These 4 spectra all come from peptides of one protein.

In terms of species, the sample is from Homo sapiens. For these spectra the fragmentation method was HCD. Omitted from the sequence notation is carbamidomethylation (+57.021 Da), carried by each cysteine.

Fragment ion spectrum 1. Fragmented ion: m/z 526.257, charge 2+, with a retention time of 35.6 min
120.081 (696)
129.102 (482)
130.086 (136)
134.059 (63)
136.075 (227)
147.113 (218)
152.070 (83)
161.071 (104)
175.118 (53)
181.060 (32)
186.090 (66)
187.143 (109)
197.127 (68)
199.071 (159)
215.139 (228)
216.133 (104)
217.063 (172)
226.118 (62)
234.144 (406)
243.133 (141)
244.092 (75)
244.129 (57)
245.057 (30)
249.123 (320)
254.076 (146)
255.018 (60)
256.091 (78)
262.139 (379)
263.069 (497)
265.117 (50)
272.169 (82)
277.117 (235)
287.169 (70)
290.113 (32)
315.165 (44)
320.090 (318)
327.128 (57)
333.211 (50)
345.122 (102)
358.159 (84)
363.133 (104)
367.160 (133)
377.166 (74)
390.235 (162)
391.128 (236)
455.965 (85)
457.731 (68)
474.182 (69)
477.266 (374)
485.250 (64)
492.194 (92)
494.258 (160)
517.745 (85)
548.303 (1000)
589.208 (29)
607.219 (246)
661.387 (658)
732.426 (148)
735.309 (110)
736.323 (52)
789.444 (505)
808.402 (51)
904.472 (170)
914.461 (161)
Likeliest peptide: M(ox)DGAIASGVSK [confident]
Ions assigned:
m/z 548.303: y6
m/z 661.387: y7
m/z 789.444: y9
m/z 263.069: b2
m/z 129.102: y1-H2O
m/z 234.144: y2
m/z 477.266: y5
m/z 320.090: b3
m/z 391.128: b4
m/z 147.113: y1
m/z 904.472: y10
m/z 390.235: y4
m/z 494.258: prec-CH4SO^2
m/z 199.071: b2-CH4SO
m/z 732.426: y8
m/z 130.086: y1-NH3
m/z 216.133: y2-H2O
m/z 363.133: a4
m/z 517.745: prec-NH3^2
m/z 256.091: b3-CH4SO
m/z 244.092: int DGA
m/z 226.118: int SGV-H2O
m/z 244.129: int SGV
m/z 327.128: b4-CH4SO
m/z 333.211: y3
m/z 315.165: int ASGV
m/z 245.057: b2-H2O

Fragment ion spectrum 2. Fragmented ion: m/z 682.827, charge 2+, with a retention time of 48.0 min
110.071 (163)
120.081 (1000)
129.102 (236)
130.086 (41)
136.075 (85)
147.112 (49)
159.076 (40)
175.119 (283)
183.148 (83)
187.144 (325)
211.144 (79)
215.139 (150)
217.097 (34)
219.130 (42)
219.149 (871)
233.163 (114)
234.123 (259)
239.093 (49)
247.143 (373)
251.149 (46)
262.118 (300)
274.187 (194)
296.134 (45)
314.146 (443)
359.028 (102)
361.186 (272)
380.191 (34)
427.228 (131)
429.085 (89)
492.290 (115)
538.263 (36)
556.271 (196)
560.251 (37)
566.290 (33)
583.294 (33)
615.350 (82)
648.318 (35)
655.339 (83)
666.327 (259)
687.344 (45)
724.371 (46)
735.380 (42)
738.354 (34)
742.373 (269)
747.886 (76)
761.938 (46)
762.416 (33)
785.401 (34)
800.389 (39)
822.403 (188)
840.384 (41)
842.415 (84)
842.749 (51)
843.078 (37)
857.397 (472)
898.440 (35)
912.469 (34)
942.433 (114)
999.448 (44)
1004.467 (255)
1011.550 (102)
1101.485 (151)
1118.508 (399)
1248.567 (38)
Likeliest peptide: VFNFDSVELHGT [confident]
Ions assigned:
m/z 120.081: imm F
m/z 219.149: a2
m/z 857.397: y8
m/z 314.146: y3
m/z 1118.508: y10
m/z 247.143: b2
m/z 262.118: int FN
m/z 361.186: b3
m/z 742.373: y7
m/z 234.123: int FN-CO
m/z 1004.467: y9
m/z 556.271: y5
m/z 110.071: imm H
m/z 1101.485: y10-NH3
m/z 427.228: y4
m/z 655.339: y6
m/z 251.149: int LH
m/z 296.134: y3-H2O
m/z 159.076: y2-H2O
m/z 538.263: y5-H2O
m/z 380.191: int ELH

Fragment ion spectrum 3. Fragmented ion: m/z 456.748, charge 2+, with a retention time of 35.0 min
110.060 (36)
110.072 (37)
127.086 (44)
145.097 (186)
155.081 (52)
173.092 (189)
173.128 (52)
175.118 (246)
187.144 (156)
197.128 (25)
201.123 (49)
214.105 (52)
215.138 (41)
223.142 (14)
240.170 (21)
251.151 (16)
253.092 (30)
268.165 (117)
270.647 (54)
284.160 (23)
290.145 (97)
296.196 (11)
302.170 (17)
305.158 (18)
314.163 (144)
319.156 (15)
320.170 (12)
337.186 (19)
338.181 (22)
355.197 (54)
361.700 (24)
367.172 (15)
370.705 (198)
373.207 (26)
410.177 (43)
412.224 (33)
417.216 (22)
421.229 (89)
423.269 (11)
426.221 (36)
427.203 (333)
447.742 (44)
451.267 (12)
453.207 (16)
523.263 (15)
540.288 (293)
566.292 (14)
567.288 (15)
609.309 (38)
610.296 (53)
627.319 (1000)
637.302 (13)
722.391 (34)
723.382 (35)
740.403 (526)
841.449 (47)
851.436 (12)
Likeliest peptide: ATLSLHDR [confident]
Ions assigned:
m/z 627.319: y5
m/z 740.403: y6
m/z 427.203: y3
m/z 540.288: y4
m/z 175.118: y1
m/z 370.705: y6^2
m/z 173.092: b2
m/z 145.097: a2
m/z 187.144: int TL-CO
m/z 314.163: y5^2
m/z 268.165: b3-H2O
m/z 290.145: y2
m/z 421.229: y7^2
m/z 270.647: y4^2
m/z 355.197: b4-H2O
m/z 610.296: y5-NH3
m/z 173.128: int LS-CO
m/z 155.081: b2-H2O
m/z 201.123: int LS
m/z 841.449: y7
m/z 447.742: prec-H2O^2
m/z 410.177: y3-NH3
m/z 215.138: int TL
m/z 609.309: y5-H2O
m/z 110.072: imm H
m/z 723.382: y6-NH3
m/z 722.391: y6-H2O
m/z 412.224: y7-H2O^2
m/z 253.092: int HD
m/z 373.207: b4
m/z 197.128: int TL-H2O
m/z 361.700: y6-H2O^2
m/z 284.160: int TLS-H2O
m/z 338.181: int SLH
m/z 305.158: y5-H2O^2
m/z 302.170: int TLS
m/z 251.151: int LH
m/z 453.207: int SLHD
m/z 523.263: y4-NH3
m/z 320.170: int SLH-H2O
m/z 451.267: int LSLH

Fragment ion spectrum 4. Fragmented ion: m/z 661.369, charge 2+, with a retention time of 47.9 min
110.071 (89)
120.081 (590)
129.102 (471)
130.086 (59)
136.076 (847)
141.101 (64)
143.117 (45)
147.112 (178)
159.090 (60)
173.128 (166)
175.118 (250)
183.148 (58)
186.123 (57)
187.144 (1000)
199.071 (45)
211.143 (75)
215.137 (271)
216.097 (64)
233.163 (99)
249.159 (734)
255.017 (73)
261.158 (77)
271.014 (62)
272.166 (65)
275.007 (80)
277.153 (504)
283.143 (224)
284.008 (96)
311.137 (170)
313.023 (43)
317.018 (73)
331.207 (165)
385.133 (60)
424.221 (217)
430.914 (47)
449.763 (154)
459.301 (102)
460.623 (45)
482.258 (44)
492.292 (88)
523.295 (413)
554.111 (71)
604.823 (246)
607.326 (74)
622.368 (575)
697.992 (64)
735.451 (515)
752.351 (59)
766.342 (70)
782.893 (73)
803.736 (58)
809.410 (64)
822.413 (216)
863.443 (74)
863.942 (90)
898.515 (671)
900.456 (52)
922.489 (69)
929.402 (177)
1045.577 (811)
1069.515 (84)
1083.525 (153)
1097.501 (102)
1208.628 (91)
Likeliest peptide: LYFYIYKGVR [confident]
Ions assigned:
m/z 136.076: imm Y
m/z 1045.577: y8
m/z 249.159: a2
m/z 898.515: y7
m/z 120.081: imm F
m/z 622.368: y5
m/z 735.451: y6
m/z 277.153: b2
m/z 523.295: y8^2
m/z 175.118: y1
m/z 604.823: y9^2
m/z 283.143: int YF-CO
m/z 424.221: b3
m/z 311.137: int YF
m/z 331.207: y3
m/z 449.763: y7^2
m/z 459.301: y4
m/z 1208.628: y9
m/z 863.443: b6
m/z 186.123: int KG

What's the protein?
WD repeat-containing protein 20 (WDR20, Q8TBZ3).

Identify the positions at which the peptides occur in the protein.
LYFYIYKGVR (73-82), VFNFDSVELHGT (246-257), MDGAIASGVSK (450-460), ATLSLHDR (462-469).

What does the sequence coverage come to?
That is 41 of 569 residues, so 7%.